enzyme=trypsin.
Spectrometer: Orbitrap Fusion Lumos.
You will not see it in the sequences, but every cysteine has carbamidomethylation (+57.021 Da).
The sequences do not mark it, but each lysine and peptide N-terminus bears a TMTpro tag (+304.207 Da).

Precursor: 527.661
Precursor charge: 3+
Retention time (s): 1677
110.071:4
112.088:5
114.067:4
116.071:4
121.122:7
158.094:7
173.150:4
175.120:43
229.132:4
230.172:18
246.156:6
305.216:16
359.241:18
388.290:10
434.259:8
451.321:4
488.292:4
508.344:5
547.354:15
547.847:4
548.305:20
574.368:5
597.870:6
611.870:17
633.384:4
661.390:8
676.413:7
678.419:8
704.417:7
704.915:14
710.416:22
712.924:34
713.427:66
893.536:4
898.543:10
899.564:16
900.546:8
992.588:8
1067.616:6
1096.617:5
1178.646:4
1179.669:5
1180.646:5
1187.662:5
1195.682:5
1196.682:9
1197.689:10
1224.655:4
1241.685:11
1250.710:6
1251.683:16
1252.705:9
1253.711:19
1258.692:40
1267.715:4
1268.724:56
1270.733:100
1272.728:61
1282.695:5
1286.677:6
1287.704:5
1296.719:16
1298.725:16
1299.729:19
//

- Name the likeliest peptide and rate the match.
  ENLKEIAR, high, 99%

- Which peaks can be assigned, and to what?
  [(175.120, "y1"), (246.156, "y2"), (359.241, "y3"), (488.292, "y4"), (574.368, "y7^2"), (434.259, "b1"), (548.305, "b2"), (661.390, "b3"), (547.354, "b4^2"), (611.870, "b5^2"), (158.094, "y1-17"), (229.132, "y2-17"), (508.344, "y6-18^2"), (633.384, "a3"), (112.088, "immonium R-17"), (305.216, "tag ion")]

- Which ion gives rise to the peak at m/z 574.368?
  You are looking at y7^2 at m/z 574.368, which corresponds to the last 7 residues (NLKEIAR), charge 2+.

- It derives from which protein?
  Methylmalonate-semialdehyde/malonate-semialdehyde dehydrogenase [acylating], mitochondrial (Aldh6a1, Q9EQ20), residues 114 to 121.